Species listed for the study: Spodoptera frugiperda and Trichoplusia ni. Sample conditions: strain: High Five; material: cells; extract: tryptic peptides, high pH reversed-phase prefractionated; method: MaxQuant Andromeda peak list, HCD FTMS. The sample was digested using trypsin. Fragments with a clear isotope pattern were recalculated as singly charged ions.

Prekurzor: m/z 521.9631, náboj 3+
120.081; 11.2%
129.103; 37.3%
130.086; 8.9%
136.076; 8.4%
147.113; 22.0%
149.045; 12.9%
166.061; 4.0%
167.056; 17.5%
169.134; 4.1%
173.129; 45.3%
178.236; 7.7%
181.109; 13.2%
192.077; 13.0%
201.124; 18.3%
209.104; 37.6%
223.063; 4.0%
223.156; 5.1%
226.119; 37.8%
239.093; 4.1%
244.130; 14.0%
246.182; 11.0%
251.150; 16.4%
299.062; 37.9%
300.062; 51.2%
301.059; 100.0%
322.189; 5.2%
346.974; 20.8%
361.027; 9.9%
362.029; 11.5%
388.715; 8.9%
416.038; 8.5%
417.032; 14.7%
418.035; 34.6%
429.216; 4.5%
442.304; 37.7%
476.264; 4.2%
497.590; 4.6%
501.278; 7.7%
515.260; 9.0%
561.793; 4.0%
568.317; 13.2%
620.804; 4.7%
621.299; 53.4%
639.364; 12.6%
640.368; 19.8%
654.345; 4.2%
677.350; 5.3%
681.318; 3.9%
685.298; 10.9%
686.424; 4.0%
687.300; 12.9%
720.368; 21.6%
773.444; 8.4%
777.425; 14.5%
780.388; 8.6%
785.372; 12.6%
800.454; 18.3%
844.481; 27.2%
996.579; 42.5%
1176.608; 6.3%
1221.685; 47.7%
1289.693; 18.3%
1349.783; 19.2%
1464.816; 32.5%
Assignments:
- 147.113: y1
- 246.182: y2
- 173.129: y3++
- 442.304: y4
- 800.454: y7
- 996.579: y9
- 1221.685: y11
- 1349.783: y12
- 1464.816: y13
- 568.317: b5
- 561.793: b10++
- 129.103: y1-H2O
- 130.086: y1-NH3
Top hit: VDKPQPVDKDPVVK (confidence 99%)
Chemical formula: C70H118N18O22 | Calculated monoisotopic mass: 1562.8668 Da | Precursor mass error: +0.4 ppm | Share of listed intensity explained: 29% | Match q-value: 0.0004 | Cleavage: one end was not made by the enzyme | Residues the ladder does not order: P4-Q5, P6-V7, D8-D10